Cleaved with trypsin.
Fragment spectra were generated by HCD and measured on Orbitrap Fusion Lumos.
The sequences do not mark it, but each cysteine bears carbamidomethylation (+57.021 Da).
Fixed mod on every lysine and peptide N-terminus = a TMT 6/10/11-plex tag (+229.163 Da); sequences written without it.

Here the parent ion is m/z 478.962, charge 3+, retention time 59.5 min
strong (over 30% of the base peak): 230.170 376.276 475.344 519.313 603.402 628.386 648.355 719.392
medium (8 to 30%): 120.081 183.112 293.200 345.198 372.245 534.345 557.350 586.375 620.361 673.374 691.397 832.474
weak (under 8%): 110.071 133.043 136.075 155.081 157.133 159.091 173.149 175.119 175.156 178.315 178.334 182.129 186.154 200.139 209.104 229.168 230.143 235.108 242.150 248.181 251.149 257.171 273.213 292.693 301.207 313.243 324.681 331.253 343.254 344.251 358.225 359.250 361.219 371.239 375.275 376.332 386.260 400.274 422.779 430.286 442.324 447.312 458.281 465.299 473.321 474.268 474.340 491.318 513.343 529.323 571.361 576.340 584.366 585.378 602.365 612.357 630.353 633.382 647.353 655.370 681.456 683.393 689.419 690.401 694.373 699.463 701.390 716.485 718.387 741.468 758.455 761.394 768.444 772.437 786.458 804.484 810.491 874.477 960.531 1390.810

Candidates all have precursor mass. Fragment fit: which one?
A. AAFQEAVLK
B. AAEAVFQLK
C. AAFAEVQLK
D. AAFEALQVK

D: AAFEALQVK.

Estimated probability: 99%
Annotated peaks:
- y1, 376.276
- y2, 475.344
- y3, 603.402
- y4, 716.485
- b1, 301.207
- b2, 372.245
- b3, 519.313
- b4, 648.355
- b5, 719.392
- b6, 832.474
- b7, 960.531
- y1-NH3, 359.250
- y3-NH3, 586.375
- y4-NH3, 699.463
- a1, 273.213
- a2, 344.251
- a3, 491.318
- a4, 620.361
- a5, 691.397
- a6, 804.484
- internal-LQ, 242.150
- imm(F), 120.081
- tag ion, 230.170